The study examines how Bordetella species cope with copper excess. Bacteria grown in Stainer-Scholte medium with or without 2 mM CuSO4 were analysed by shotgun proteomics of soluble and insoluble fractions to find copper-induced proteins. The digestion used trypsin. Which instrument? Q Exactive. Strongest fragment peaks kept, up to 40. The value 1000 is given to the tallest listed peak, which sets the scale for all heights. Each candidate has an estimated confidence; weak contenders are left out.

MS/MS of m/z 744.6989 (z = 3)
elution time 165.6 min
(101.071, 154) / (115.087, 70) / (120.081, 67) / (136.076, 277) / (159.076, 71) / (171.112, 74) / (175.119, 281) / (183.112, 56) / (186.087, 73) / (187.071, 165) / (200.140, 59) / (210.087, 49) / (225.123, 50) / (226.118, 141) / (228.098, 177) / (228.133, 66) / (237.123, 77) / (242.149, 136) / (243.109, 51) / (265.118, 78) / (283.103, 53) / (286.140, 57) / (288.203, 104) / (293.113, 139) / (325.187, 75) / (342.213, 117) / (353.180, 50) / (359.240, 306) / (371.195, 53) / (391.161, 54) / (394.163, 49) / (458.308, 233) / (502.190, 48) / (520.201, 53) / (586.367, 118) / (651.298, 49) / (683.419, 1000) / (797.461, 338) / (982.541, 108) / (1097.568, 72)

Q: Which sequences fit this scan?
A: GSTYELQVADADGQNPQVALR, 0.99

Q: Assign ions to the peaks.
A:
101.071: Q immonium
136.076: Y immonium
159.076: internal AD-CO
171.112: internal VA
175.119: y1
186.087: internal GQ
187.071: internal AD
200.140: internal QV-CO
226.118: internal PQ
228.098: b3-H2O
228.133: internal QV
237.123: internal TY-CO
242.149: internal LQ
243.109: internal QN
265.118: internal TY
286.140: internal VAD
288.203: y2
293.113: internal YE
325.187: internal PQV
342.213: y6^2
353.180: internal ELQ-H2O
359.240: y3
371.195: internal ELQ
391.161: b4-H2O
394.163: internal TYE
458.308: y4
520.201: b5-H2O
586.367: y5
651.298: b6
683.419: y6
797.461: y7
982.541: y9
1097.568: y10

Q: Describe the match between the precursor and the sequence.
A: Taking 744.7012 as the calculated m/z, the error equals -3.1 ppm.

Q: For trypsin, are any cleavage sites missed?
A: None were missed.

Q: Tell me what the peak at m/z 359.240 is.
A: The signal at m/z 359.240 is annotated y3: the last 3 residues (ALR), charge 1+.